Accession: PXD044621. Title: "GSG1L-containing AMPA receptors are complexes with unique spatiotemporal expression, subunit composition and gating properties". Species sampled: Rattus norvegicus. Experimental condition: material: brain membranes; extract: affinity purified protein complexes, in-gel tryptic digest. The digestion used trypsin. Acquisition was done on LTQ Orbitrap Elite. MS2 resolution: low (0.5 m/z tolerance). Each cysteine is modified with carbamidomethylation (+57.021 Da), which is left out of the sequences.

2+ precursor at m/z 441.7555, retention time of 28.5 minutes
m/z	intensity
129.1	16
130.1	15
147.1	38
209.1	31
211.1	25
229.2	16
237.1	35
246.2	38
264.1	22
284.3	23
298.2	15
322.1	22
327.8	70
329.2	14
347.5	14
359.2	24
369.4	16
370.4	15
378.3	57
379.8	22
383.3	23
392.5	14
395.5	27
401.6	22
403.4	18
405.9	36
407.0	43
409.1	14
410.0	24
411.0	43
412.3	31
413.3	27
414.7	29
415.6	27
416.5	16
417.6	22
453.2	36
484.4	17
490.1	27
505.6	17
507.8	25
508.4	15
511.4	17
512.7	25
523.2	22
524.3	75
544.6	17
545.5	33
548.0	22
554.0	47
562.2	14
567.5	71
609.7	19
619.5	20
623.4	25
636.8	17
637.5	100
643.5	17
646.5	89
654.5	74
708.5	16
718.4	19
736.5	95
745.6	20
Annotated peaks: 147.1 (y1), 246.2 (y2), 359.2 (y3), 567.5 (y5), 284.3 (y5²⁺), 654.5 (y6), 327.8 (y6²⁺), 378.3 (y7²⁺), 229.2 (b2), 453.2 (b4), 524.3 (b5), 637.5 (b6), 736.5 (b7), 211.1 (b2-H2O), 298.2 (b3-H2O), 619.5 (b6-H2O)
Likeliest peptide: (fo)-VTSHAIVK (0.90)
Modified residues: formylation on the N-terminus | Calculated mass: 881.4971 Da | Bond coverage: 7 of 7 | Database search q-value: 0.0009 | From protein: Neurofilament medium polypeptide (Nefm, P12839) | Protein's organism: Rattus norvegicus